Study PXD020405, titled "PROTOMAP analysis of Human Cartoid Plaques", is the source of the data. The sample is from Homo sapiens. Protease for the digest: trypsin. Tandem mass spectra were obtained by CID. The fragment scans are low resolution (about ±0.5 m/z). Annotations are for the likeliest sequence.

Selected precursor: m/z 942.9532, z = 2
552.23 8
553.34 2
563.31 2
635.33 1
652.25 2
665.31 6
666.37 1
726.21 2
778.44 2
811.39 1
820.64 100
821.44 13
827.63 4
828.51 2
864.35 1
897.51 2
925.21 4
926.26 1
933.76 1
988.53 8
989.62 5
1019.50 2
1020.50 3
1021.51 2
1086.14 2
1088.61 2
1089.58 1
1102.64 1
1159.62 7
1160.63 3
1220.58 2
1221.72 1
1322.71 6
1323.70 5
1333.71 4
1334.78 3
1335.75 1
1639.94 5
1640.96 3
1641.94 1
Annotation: 552.23 = y5, 665.31 = y6, 778.44 = y7, 988.53 = y9, 1159.62 = y11, 1322.71 = y12, 1639.94 = y15, 820.64 = y15++, 897.51 = b8, 1220.58 = b11, 1333.71 = b12, 553.34 = y5 isotope, 666.37 = y6 isotope, 989.62 = y9 isotope, 1160.63 = y11 isotope, 1221.72 = b11 isotope, 1323.70 = y12 isotope, 1334.78 = b12 isotope, 1640.96 = y15 isotope
Matches:
1) C[Propionamide]APGYYGNPLLIGSTC[Carbamidomethyl]K [75%]
Precursor neutral mass: 1883.892 Da